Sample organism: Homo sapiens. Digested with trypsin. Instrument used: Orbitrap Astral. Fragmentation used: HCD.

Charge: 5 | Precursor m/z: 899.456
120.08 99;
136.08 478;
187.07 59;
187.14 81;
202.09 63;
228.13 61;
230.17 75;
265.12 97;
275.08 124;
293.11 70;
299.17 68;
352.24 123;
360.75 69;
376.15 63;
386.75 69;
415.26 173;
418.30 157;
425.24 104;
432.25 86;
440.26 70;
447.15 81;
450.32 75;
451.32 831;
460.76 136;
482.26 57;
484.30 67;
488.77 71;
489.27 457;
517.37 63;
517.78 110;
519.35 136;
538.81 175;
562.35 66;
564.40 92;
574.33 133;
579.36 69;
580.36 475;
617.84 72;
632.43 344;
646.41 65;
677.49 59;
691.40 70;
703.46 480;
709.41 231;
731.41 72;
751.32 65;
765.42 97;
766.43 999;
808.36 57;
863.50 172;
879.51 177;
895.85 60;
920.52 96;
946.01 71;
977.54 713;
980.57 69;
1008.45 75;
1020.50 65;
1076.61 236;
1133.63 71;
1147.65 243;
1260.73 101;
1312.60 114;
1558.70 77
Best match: [TMTpro]-LTLAC[Carbamidomethyl]GGVALNSFDDLSPDC[Carbamidomethyl]LGHAGLVYEYTLGEEK[TMTpro]
Probability: 0.90
Mods: a TMTpro tag on the N-terminus, carbamidomethylation on C5, carbamidomethylation on C20 and a TMTpro tag on K36
Calculated mass: 4492.2427 Da
Matched intensity: 67%
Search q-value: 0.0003
Source protein: T-complex protein 1 subunit zeta (CCT6A, P40227)
Annotated peaks:
451.32,y1+
580.36,y2+
709.41,y3+
766.43,y4+
879.51,y5+
440.26,y5++
980.57,y6+
418.30,b1+
519.35,b2+
632.43,b3+
703.46,b4+
863.50,b5+
920.52,b6+
977.54,b7+
1076.61,b8+
1147.65,b9+
1260.73,b10+
562.35,y2-H2O+
691.40,y3-H2O+
482.26,y6-NH3++
895.85,p-H2O^5
187.07,internal-GE
228.13,internal-LN
265.12,internal-YT
275.08,internal-C[Carbamidomethyl]GG
293.11,internal-YE
299.17,internal-ALN
120.08,imm F
136.08,imm Y